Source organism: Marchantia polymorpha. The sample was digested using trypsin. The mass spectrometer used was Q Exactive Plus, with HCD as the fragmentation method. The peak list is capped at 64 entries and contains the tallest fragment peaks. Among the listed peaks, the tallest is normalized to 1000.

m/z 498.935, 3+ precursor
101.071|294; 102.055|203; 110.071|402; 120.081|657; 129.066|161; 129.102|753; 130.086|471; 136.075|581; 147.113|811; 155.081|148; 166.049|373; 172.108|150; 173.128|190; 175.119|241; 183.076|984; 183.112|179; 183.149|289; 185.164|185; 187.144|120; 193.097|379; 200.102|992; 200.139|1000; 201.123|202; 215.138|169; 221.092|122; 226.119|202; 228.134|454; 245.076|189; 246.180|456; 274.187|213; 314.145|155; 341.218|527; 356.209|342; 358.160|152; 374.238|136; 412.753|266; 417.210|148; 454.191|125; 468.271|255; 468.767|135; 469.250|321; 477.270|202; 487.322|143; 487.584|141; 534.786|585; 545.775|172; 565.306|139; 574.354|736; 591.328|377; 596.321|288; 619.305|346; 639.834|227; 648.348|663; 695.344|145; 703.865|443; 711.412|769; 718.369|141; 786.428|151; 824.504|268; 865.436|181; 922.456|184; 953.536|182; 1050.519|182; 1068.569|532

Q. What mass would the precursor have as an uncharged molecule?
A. 1493.783 Da, which is the difference m/z − 1.00728 multiplied by 3.

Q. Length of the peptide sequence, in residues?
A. The peptide is 13 residues long.

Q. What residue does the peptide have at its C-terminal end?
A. K, that is, lysine.

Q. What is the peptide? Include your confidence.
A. AQNLDELHSLQVK 0.99

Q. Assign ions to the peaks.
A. [(200.139, "internal NL-CO"), (200.102, "b2"), (183.076, "b2-NH3"), (147.113, "y1"), (711.412, "y6"), (129.102, "y1-H2O"), (574.354, "y5"), (648.348, "y11++"), (534.786, "y9++"), (1068.569, "y9"), (341.218, "internal LQV"), (130.086, "y1-NH3"), (246.180, "y2"), (228.134, "internal NL"), (703.865, "y12-NH3++"), (110.071, "imm H"), (591.328, "y10++"), (356.209, "y6++"), (101.071, "imm Q"), (412.753, "y7++"), (468.271, "y8-H2O++"), (639.834, "y11-NH3++"), (102.055, "imm E"), (477.270, "y8++"), (201.123, "internal SL"), (173.128, "internal SL-CO"), (245.076, "internal DE"), (953.536, "y8"), (183.112, "internal SL-H2O"), (314.145, "b3"), (358.160, "internal LDE"), (172.108, "a2"), (487.322, "y4"), (374.238, "y3")]

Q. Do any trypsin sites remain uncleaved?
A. No missed sites.